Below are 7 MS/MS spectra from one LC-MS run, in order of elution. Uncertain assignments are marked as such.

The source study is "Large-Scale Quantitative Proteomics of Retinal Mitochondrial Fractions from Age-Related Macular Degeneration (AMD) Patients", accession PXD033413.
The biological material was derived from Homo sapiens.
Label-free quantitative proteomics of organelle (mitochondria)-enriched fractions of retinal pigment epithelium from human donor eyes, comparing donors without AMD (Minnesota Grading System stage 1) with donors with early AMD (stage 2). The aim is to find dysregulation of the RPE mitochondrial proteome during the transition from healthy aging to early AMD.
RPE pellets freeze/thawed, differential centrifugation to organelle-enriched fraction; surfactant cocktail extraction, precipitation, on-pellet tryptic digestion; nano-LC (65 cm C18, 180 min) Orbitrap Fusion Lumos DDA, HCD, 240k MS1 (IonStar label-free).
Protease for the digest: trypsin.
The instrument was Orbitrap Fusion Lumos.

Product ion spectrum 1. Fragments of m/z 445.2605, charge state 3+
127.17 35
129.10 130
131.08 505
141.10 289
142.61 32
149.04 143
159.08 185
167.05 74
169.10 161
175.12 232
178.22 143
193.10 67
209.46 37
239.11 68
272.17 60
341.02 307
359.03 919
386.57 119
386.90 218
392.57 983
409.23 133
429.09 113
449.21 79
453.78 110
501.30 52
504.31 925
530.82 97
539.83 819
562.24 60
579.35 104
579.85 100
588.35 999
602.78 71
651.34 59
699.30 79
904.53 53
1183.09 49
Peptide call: SAPATGGVK(me2)KPHR (40%); else SAPATGGVKK(me2)PHR (40%)
Localization is not certain.
Observed mass: 1332.760 Da
Peak annotations under the best match: a2 = 131.08 | int AP-28 = 141.10 | b2 = 159.08 | int AP = 169.10 | y1 = 175.12 | y11^3+ = 392.57 | y3 = 409.23 | y8^2+ = 453.78 | y9^2+ = 504.31 | y10-18^2+ = 530.82 | y10^2+ = 539.83 | y11-18^2+ = 579.35 | y11^2+ = 588.35

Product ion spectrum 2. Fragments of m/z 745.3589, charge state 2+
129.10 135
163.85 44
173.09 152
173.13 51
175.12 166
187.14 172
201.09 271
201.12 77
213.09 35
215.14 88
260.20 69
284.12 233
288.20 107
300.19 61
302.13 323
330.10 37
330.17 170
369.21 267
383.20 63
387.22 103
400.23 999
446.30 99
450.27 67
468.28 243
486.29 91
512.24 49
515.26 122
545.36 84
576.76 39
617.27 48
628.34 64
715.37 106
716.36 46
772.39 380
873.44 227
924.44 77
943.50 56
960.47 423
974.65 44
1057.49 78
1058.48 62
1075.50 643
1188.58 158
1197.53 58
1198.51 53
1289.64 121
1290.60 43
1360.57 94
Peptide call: AETLDSTGSLDPQR (99%)
Calculated mass: 1488.7056 Da
Observed mass: 1488.703 Da
Peak annotations: a2 = 173.09 | int SL-28 = 173.13 | y1 = 175.12 | int TL-28 = 187.14 | b2 = 201.09 | int SL = 201.12 | int DP = 213.09 | int TL = 215.14 | b3-18 = 284.12 | b3 = 302.13 | int TLD = 330.17 | y3-17 = 383.20 | y3 = 400.23 | b5-18 = 512.24 | y4 = 515.26 | y5 = 628.34 | y6 = 715.37 | y7 = 772.39 | y8 = 873.44 | y9 = 960.47 | y10-18 = 1057.49 | y10-17 = 1058.48 | y10 = 1075.50 | y11 = 1188.58 | y12 = 1289.64

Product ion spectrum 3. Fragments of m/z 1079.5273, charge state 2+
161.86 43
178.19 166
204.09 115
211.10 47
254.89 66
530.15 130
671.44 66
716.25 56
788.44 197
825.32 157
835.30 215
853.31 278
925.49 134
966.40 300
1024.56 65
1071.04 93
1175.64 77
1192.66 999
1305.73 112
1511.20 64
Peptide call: C(cam)Q(-nh3)EEVSHIPAVHPGSFRPK (40%)
Observed mass: 2157.040 Da
Peak annotations: b4 = 530.15 | b6 = 716.25 | y7 = 788.44 | b7-18 = 835.30 | b7 = 853.31 | y8 = 925.49 | b8 = 966.40 | y9 = 1024.56 | y11-17 = 1175.64 | y11 = 1192.66 | y12 = 1305.73

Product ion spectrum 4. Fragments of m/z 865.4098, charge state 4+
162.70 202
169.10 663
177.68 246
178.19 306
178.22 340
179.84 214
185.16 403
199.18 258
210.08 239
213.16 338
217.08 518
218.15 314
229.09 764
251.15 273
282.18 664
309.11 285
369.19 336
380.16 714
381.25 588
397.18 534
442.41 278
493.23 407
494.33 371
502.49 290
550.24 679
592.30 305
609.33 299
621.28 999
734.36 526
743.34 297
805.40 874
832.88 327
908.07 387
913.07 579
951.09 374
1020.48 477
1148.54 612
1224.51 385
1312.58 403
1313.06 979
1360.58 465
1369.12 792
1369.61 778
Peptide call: NNPAIVIIGNNGQIHYDHQN(-nh3)DGASQALASC(cam)QR (20%); else NNPAIVIIGN(-nh3)NGQIHYDHQNDGASQALASC(cam)QR (5%); else NNPAIVIIGNN(-nh3)GQIHYDHQNDGASQALASC(cam)QR (5%)
Localization is not certain.
Observed mass: 3457.610 Da
Peak annotations under the best match: int PA = 169.10 | int IV-28 = 185.16 | int IV = 213.16 | b2 = 229.09 | int IH = 251.15 | int PAI = 282.18 | b3-17 = 309.11 | a4 = 369.19 | b4-17 = 380.16 | int PAIV = 381.25 | b4 = 397.18 | b5-17 = 493.23 | int PAIVI = 494.33 | y4 = 550.24 | b6-17 = 592.30 | b6 = 609.33 | y5 = 621.28 | y6 = 734.36 | y7 = 805.40 | y25^3+ = 913.07 | y9 = 1020.48 | y11 = 1148.54 | y24^2+ = 1312.58 | y13 = 1360.58 | y25^2+ = 1369.12

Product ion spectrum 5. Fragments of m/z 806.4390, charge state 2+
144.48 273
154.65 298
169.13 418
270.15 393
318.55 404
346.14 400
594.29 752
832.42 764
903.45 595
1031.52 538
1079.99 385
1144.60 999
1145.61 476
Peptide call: LGTPVLQALGD(-h2o)GDFVK (20%); else LGTPVLQALGDGD(-h2o)FVK (20%)
Localization is not certain.
Observed mass: 1610.863 Da
Peak annotations under the best match: y8 = 832.42 | y9 = 903.45 | y10 = 1031.52 | y11 = 1144.60

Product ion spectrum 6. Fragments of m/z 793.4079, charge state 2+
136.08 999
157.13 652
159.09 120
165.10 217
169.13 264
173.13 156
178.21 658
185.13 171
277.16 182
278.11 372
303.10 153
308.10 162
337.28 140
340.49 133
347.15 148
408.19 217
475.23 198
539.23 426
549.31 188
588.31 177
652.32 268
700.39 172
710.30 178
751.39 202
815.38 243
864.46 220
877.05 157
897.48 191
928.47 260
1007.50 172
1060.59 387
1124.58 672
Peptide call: AIYNPVIYIMM(ox)NK (95%)
Calculated mass: 1584.8044 Da
Observed mass: 1584.801 Da
Peak annotations: imm. Y = 136.08 | a2 = 157.13 | b2 = 185.13 | int IY = 277.16 | int YN = 278.11 | y3 = 408.19 | y4-64 = 475.23 | y4 = 539.23 | y5 = 652.32 | y6 = 815.38 | y7-64 = 864.46 | y7 = 928.47 | y9-64 = 1060.59 | y9 = 1124.58

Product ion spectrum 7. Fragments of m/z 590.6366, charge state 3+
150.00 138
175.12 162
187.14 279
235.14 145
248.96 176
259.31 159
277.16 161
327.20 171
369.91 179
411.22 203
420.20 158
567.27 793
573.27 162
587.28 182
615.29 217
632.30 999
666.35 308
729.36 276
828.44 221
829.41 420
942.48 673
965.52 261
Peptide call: S(-h2o)ATIYNPVIYVFMNR (45%); else SAT(-h2o)IYNPVIYVFMNR (40%)
Localization is not certain.
Observed mass: 1768.888 Da
Peak annotations under the best match: y1 = 175.12 | int IY = 277.16 | y3 = 420.20 | y4 = 567.27 | b6-17 = 615.29 | b6 = 632.30 | y5 = 666.35 | b7 = 729.36 | b8 = 828.44 | y6 = 829.41 | y7 = 942.48